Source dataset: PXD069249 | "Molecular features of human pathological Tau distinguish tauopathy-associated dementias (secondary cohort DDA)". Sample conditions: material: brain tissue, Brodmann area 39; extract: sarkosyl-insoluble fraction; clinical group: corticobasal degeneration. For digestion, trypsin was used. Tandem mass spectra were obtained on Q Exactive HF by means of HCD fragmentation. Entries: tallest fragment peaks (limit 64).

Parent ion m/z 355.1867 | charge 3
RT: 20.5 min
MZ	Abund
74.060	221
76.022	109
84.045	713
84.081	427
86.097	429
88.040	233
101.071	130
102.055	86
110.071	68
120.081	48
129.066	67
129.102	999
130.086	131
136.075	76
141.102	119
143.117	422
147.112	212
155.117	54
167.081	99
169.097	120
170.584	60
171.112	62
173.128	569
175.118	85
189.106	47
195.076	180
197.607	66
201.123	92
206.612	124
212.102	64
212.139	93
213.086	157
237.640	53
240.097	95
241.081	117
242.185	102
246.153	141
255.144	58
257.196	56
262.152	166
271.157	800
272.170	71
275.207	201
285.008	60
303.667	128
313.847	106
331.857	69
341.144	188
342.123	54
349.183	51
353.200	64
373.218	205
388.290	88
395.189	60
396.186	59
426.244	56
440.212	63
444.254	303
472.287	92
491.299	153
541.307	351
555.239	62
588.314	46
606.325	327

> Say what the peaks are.
y1	147.112
y1 2+	74.060
y2	275.207
y3	388.290
y4	491.299
y4 2+	246.153
y5	606.325
y5 2+	303.667
y6 2+	353.200
y1-H2O	129.102
y1-NH3	130.086
y2-H2O	257.196
y4-NH3 2+	237.640
y5-H2O	588.314
b2-H2O	240.097
b2-NH3	241.081
b3-H2O	341.144
b4-H2O	440.212
b5-H2O	555.239
a1	101.071
p-H2O 3+	349.183
E-H2O immonium	84.045
K-NH3 immonium	84.081
L/I immonium	86.097
D immonium	88.040
E immonium	102.055

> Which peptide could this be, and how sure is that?
QETVDCLKK
Assignment confidence: firm

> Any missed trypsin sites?
1 left uncut: after K8.

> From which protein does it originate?
Calcium/calmodulin-dependent protein kinase type II subunit delta (CAMK2D, Q13557), residues 285 to 293; number of other genes with the same peptide: 1.

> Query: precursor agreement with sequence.
Calc. m/z 355.1866, error +0.3 ppm.

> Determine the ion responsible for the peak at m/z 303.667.
m/z 303.667 is y5 2+: the last 5 residues (DCLKK), charge 2+.